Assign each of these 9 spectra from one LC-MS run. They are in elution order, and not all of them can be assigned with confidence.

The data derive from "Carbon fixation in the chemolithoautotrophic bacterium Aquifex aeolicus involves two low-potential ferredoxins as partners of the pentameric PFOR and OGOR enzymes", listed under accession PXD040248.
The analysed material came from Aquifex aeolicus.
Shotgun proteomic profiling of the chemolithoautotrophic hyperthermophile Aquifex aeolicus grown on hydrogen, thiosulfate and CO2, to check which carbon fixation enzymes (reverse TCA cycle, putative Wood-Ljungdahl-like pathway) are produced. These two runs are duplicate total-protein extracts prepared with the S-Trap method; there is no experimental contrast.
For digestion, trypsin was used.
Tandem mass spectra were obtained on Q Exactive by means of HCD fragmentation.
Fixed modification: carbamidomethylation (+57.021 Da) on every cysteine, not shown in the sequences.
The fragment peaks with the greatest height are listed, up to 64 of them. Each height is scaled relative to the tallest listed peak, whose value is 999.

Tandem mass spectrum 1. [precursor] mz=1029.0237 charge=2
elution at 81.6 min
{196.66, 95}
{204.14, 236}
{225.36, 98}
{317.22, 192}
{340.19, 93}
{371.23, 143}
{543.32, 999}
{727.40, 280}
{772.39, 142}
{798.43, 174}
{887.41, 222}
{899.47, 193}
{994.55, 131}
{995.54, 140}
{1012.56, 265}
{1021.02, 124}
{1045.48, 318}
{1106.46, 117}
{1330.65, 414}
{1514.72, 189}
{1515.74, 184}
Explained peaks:
* 204.14 = y2
* 317.22 = y3
* 340.19 = int(PEI)
* 371.23 = b3
* 543.32 = y5
* 727.40 = b6
* 772.39 = y7
* 798.43 = b7
* 887.41 = y8
* 899.47 = b8
* 994.55 = b9-H2O
* 995.54 = b9-NH3
* 1012.56 = b9
* 1045.48 = y10
* 1330.65 = y13
* 1514.72 = b14
Likeliest peptide: KEIEQVATISAN[Deamidated]NDPEIGK [probable] / KEIEQVATISANN[Deamidated]DPEIGK [outside chance]
Error: +0.2 ppm
Bonds covered: 10 of 18
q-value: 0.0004
Source protein: Chaperonin GroEL (groEL, O67943)
Taxon: Aquifex aeolicus
Residues whose order the peaks leave open: K1-I3, E4-V6, S10-A11, N13-D14, P15-E16, G18-K19

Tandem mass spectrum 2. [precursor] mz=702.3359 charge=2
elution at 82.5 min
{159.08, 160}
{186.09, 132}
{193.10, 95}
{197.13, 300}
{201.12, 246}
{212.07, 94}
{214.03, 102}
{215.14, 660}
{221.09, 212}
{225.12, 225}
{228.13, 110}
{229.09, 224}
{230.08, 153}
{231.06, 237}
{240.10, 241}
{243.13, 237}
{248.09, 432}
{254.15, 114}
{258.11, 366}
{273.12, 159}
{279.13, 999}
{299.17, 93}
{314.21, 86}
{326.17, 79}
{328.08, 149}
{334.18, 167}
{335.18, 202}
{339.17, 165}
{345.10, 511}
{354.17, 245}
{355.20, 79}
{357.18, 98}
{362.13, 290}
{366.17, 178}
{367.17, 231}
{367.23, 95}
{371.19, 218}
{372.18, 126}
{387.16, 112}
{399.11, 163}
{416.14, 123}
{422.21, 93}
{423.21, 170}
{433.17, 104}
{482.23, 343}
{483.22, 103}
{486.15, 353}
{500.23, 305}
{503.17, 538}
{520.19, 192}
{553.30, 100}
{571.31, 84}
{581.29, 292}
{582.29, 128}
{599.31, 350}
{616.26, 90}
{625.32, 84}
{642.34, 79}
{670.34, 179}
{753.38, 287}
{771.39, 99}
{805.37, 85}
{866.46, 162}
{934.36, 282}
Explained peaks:
* 159.08 = int(SA)
* 186.09 = int(AN)
* 201.12 = int(IS)
* 215.14 = a2
* 225.12 = b2-H2O
* 228.13 = int(QV)
* 229.09 = int(NN)
* 230.08 = y2-H2O
* 231.06 = y2-NH3
* 240.10 = int(EQ-H2O)
* 243.13 = b2
* 248.09 = y2
* 258.11 = int(EQ)
* 273.12 = int(SAN)
* 299.17 = int(QVA)
* 339.17 = int(EQV-H2O)
* 345.10 = y3-NH3
* 354.17 = b3-H2O
* 357.18 = int(EQV)
* 362.13 = y3
* 371.19 = int(IEQ)
* 372.18 = b3
* 387.16 = int(SANN)
* 416.14 = y4-NH3
* 433.17 = y4
* 482.23 = b4-H2O
* 500.23 = b4
* 503.17 = y5-NH3
* 520.19 = y5
* 571.31 = a5
* 581.29 = b5-H2O
* 599.31 = b5
* 616.26 = y6-NH3
* 642.34 = a6
* 670.34 = b6
* 753.38 = b7-H2O
* 771.39 = b7
* 805.37 = y8
* 866.46 = b8-H2O
Likeliest peptide: EIEQVATISANND [secure]
Error: -0.3 ppm
Bonds covered: 10 of 12
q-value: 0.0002
Source protein: Chaperonin GroEL (groEL, O67943)
Taxon: Aquifex aeolicus
Residues whose order the peaks leave open: E1-I2, N12-D13

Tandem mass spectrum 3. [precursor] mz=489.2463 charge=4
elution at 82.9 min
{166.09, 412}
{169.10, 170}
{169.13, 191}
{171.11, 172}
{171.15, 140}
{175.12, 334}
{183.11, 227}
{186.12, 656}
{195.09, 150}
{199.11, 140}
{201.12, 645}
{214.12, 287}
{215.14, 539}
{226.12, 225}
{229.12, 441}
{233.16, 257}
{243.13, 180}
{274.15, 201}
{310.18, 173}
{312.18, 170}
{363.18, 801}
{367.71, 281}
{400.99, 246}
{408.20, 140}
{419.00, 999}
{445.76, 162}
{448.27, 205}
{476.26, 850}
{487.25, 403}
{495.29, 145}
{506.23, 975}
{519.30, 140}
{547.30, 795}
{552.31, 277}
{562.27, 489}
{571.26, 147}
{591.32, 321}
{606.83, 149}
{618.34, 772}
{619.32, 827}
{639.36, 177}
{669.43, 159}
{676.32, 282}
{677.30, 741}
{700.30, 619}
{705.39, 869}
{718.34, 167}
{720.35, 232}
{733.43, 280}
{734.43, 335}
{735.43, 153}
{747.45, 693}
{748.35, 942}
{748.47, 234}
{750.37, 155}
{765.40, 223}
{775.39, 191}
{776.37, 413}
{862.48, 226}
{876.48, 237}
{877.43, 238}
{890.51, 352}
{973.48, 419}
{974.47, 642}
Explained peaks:
* 175.12 = y1
* 195.09 = b2
* 226.12 = int(GPA)
* 274.15 = b6++
* 312.18 = y2
* 363.18 = b4
* 448.27 = a5
* 476.26 = b5
* 487.25 = y8++
* 519.30 = a6
* 547.30 = b6
* 562.27 = y4
* 618.34 = b7
* 676.32 = y5
* 765.40 = b8
* 775.39 = y6
* 973.48 = y8
Likeliest peptide: HGPAIAAFTN[Deamidated]PTVNSYHR [favoured] / HGPAIAAFTNPTVNSYHR picked at isotope +1 [outside chance] / HGPAIAAFTNPTVN[Deamidated]SYHR [outside chance]
Source protein: Glutamine synthetase (glnA, O66514)
Taxon: Aquifex aeolicus

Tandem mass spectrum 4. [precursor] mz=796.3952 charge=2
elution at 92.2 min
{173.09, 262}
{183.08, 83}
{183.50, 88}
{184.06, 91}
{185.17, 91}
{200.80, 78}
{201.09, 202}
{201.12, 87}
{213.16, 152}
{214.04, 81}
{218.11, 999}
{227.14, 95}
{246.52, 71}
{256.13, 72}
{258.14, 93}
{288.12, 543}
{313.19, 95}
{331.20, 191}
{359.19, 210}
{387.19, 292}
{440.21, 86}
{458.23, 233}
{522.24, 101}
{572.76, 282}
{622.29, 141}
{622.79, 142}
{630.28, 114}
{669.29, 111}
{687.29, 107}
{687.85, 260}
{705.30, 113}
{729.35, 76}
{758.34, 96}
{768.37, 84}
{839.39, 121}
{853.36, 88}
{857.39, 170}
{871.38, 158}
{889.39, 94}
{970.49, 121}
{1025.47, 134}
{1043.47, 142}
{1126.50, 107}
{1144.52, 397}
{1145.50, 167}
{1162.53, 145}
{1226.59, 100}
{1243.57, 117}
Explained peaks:
* 173.09 = b2
* 185.17 = int(VL-CO)
* 201.09 = y2-NH3
* 201.12 = int(TV)
* 213.16 = int(VL)
* 218.11 = y2
* 288.12 = b3
* 313.19 = y3-H2O
* 331.20 = y3
* 359.19 = a4
* 387.19 = b4
* 440.21 = b5-H2O
* 458.23 = b5
* 630.28 = b7
* 669.29 = b8-H2O
* 687.29 = b8
* 871.38 = b10-H2O
* 889.39 = b10
* 1043.47 = b12-H2O
* 1144.52 = b13-H2O
* 1162.53 = b13
* 1243.57 = b14-H2O
Likeliest peptide: TADVAGDGTTTATVLAQ [secure]
Error: +1.4 ppm
Bonds covered: 10 of 16
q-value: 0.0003
Source protein: Chaperonin GroEL (groEL, O67943)
Taxon: Aquifex aeolicus
Residues whose order the peaks leave open: T1-A2, G6-D7, T11-T13, A16-Q17

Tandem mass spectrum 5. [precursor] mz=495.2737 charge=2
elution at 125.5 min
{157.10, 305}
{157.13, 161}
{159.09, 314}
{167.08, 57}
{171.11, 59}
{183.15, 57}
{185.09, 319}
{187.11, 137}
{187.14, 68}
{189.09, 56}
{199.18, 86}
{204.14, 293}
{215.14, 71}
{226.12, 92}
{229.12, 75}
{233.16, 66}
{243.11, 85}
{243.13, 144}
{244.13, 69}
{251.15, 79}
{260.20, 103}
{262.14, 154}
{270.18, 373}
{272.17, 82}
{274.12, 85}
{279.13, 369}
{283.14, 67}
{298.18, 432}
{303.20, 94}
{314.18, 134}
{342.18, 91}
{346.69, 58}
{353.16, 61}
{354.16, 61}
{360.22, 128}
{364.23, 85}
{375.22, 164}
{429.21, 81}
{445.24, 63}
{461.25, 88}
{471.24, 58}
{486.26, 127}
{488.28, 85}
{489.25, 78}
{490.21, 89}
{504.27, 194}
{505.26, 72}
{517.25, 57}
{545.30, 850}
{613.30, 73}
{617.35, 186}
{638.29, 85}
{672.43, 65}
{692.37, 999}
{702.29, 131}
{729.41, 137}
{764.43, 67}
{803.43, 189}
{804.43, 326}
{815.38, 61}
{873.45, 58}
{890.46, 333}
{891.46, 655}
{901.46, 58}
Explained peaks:
* 157.10 = a2
* 167.08 = b2-H2O
* 171.11 = int(GL)
* 185.09 = b2
* 187.11 = y2-NH3
* 204.14 = y2
* 243.11 = int(GGAG)
* 270.18 = a3
* 298.18 = b3
* 303.20 = y3
* 346.69 = y8++
* 360.22 = y4
* 445.24 = b4
* 488.28 = y6
* 545.30 = y7
* 692.37 = y8
Likeliest peptide: [Formyl]-VGLFGGAGVGK [favoured]

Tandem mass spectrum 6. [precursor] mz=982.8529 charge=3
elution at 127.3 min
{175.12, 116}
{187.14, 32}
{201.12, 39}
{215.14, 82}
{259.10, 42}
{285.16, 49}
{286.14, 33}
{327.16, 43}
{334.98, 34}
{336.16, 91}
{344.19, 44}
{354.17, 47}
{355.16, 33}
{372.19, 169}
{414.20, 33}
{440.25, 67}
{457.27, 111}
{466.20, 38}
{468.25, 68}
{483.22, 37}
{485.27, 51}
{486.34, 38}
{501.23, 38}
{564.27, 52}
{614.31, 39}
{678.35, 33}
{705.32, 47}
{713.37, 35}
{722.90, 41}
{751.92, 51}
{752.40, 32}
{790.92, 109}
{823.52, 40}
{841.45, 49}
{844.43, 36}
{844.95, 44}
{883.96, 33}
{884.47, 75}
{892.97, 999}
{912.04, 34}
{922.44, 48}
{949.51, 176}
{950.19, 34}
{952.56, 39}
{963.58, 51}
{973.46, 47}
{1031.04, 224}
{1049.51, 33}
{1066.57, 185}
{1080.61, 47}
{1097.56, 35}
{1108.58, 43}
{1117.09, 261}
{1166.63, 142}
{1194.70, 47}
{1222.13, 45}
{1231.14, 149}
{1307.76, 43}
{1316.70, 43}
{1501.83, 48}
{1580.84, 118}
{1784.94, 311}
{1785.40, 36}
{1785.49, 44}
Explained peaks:
* 175.12 = y1
* 201.12 = b2
* 259.10 = int(SNG)
* 285.16 = int(NGI)
* 336.16 = int(TAY)
* 344.19 = a4
* 354.17 = b4-H2O
* 355.16 = b4-NH3
* 372.19 = b4
* 414.20 = int(NGIE)
* 457.27 = a5
* 468.25 = b5-NH3
* 485.27 = b5
* 486.34 = y4
* 614.31 = b6
* 713.37 = b7
* 722.90 = y12++
* 823.52 = y7
* 883.96 = y16-H2O++
* 884.47 = y16-NH3++
* 892.97 = y16++
* 949.51 = y17++
* 952.56 = y8
* 1031.04 = y18++
* 1066.57 = y19++
* 1080.61 = y9
* 1108.58 = y20-NH3++
* 1117.09 = y20++
* 1166.63 = y21++
* 1222.13 = y22-H2O++
* 1231.14 = y22++
* 1501.83 = y13
* 1784.94 = y16
Likeliest peptide: LSNGIEVTAYIPGEGHNLQEHSIVLVR picked at isotope +1 [secure]
Bonds covered: 16 of 26
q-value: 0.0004
Source protein: Small ribosomal subunit protein uS12 (rpsL1, O70089)
Taxon: Aquifex aeolicus
Residues whose order the peaks leave open: L1-S2, N3-G4, P12-E14, H16-L18, H21-I23, V24-V26

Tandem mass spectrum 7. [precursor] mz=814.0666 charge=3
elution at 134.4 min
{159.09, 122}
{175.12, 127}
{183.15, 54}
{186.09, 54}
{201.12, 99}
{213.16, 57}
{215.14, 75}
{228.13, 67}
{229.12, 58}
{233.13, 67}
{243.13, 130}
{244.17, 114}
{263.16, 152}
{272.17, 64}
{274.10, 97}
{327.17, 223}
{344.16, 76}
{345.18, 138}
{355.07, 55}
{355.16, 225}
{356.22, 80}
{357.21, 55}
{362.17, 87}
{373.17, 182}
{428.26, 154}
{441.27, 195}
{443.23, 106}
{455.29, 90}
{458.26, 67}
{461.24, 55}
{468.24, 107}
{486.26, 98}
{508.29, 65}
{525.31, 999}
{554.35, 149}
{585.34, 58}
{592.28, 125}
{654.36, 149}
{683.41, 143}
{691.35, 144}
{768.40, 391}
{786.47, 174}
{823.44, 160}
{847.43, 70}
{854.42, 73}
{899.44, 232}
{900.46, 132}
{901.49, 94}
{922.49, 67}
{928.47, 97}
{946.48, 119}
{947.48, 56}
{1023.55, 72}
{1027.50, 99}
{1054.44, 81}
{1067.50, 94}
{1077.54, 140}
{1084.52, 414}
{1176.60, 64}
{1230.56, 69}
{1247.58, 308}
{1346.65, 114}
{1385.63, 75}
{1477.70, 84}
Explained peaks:
* 175.12 = y1
* 186.09 = int(GQ)
* 201.12 = int(TV)
* 213.16 = int(VL)
* 263.16 = y5++
* 274.10 = b3
* 344.16 = int(PYT-H2O)
* 355.16 = b4-H2O
* 357.21 = int(SGVL)
* 362.17 = int(PYT)
* 373.17 = b4
* 428.26 = y4
* 458.26 = a5
* 461.24 = int(PYTV)
* 468.24 = b5-H2O
* 486.26 = b5
* 508.29 = y5-NH3
* 525.31 = y5
* 654.36 = y6
* 768.40 = y7
* 847.43 = b8
* 899.44 = y8
* 928.47 = b9-H2O
* 946.48 = b9
* 1027.50 = y9
* 1067.50 = y10-NH3
* 1084.52 = y10
* 1230.56 = y11-NH3
* 1247.58 = y11
* 1346.65 = y12
Likeliest peptide: ESGVLPYTVM[Oxidation]VYGQMNEPPGVR picked at isotope +1 [probable]
Bonds covered: 15 of 21
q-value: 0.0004
Source protein: ATP synthase subunit beta (atpD, O67828)
Taxon: Aquifex aeolicus
Residues whose order the peaks leave open: E1-G3, P6-T8, P19-V21

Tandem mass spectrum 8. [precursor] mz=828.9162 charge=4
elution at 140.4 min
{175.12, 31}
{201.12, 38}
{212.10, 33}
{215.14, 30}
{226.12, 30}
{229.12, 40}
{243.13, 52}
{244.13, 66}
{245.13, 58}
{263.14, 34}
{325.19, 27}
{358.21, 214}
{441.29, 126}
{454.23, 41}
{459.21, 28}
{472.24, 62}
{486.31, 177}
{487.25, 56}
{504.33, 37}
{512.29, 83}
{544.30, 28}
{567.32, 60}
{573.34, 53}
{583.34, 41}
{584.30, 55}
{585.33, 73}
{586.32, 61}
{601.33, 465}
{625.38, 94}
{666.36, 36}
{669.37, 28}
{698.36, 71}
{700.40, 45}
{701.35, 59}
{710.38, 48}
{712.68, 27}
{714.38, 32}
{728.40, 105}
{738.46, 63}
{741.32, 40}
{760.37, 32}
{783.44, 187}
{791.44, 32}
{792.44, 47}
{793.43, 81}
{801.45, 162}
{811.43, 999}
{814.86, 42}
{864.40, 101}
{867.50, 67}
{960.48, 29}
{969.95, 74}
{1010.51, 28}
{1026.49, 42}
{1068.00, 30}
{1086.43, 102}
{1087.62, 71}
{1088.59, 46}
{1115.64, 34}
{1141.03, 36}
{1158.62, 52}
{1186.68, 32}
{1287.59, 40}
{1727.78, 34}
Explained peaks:
* 175.12 = y1
* 325.19 = int(PNI)
* 512.29 = y4
* 544.30 = y9++
* 625.38 = y5
* 738.46 = y6
* 741.32 = b14++
* 783.44 = y14-H2O++
* 792.44 = y14++
* 814.86 = b15++
* 864.40 = b16++
* 867.50 = y7
* 969.95 = b18++
* 1026.49 = b19++
* 1068.00 = b20-H2O++
* 1141.03 = b22++
* 1158.62 = y10
* 1287.59 = b12
* 1727.78 = b16
Likeliest peptide: GGADILHYDVMDGHFVPNITAGYEILSHIR picked at isotope +2 [probable]
Bonds covered: 14 of 29
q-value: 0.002
Source protein: Ribulose-phosphate 3-epimerase (rpe, O67098)
Taxon: Aquifex aeolicus
Residues whose order the peaks leave open: G1-D12, G13-H14, P17-N18, S27-I29

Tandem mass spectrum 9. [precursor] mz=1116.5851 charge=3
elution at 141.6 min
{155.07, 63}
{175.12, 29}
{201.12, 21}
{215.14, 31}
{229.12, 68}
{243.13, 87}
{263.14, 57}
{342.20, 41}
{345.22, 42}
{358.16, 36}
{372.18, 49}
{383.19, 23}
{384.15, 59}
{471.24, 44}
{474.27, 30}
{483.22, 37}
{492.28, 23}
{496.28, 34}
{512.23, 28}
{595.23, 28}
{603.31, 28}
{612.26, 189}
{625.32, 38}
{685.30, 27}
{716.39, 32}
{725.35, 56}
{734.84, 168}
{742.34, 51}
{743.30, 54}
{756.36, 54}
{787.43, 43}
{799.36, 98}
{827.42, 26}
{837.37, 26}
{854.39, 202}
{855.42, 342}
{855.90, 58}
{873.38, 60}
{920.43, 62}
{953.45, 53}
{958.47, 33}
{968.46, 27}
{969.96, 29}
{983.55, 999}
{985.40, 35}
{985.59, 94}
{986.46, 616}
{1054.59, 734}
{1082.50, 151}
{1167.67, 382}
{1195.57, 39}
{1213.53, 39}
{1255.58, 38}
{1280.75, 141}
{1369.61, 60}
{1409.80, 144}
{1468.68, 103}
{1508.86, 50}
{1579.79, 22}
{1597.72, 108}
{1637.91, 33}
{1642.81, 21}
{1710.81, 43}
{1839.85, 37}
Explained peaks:
* 175.12 = y1
* 201.12 = int(VE-CO)
* 215.14 = int(EL-CO)
* 229.12 = int(VE)
* 243.13 = int(EL)
* 342.20 = int(VEL)
* 345.22 = y3
* 358.16 = int(EVE)
* 372.18 = int(ELE)
* 383.19 = int(PEGV)
* 384.15 = int(PGDN)
* 471.24 = int(VELE)
* 474.27 = y4
* 483.22 = int(PGDNV)
* 492.28 = y9++
* 496.28 = b5
* 512.23 = int(PEGVE)
* 603.31 = y5
* 612.26 = int(PGDNVE)
* 625.32 = b6
* 716.39 = y6
* 756.36 = b7
* 787.43 = y7
* 855.42 = b8
* 958.47 = a9
* 968.46 = b9-H2O
* 983.55 = y9
* 986.46 = b9
* 1054.59 = y10
* 1167.67 = y11
* 1255.58 = b12
* 1280.75 = y12
* 1369.61 = b13
* 1409.80 = y13
* 1468.68 = b14
* 1508.86 = y14
* 1597.72 = b15
* 1637.91 = y15
* 1710.81 = b16
* 1839.85 = b17
Likeliest peptide: LPEGVEMVMPGDNVELEVELIAPVALEEGLR [favoured] / PLEGVEMVMPGDNVELEVELIAPVALEEGLR [outside chance]